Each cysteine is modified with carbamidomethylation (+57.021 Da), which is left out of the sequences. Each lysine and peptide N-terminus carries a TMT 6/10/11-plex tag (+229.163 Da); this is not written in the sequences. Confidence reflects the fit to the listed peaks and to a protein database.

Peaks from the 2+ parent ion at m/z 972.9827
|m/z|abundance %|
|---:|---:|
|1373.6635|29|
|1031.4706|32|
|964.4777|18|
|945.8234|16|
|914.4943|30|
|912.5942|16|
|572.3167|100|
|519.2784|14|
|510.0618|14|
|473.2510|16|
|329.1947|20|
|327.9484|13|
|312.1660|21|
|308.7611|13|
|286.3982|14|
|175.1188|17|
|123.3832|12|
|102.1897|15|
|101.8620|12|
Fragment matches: 175.1188 = y1, 329.1947 = y3, 572.3167 = y6, 1031.4706 = y11, 473.2510 = b3, 914.4943 = b7, 1373.6635 = b12, 312.1660 = y3-NH3, 964.4777 = precursor-NH3 2+
Sequence: GGEIRGDTGGEDTAAPGR, highly likely, 90%
Mods: only the fixed ones
Calculated mass: 1943.9500 Da
Share of listed intensity explained: 67%
Bond coverage: 5 of 17
Protein match: dCTP pyrophosphatase 1 (DCTPP1, Q9H773)
Order not shown by the fragments: G1-E3, I4-D7, T8-D12, T13-A15, P16-G17

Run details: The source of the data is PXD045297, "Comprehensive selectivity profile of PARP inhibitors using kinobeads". The material is from Homo sapiens. Sample details: material: lysate mix of HEK293, K-562, HepG2 cells and placenta; method: kinobeads pull-down, TMT labelled. Proteins were subjected to digestion with trypsin.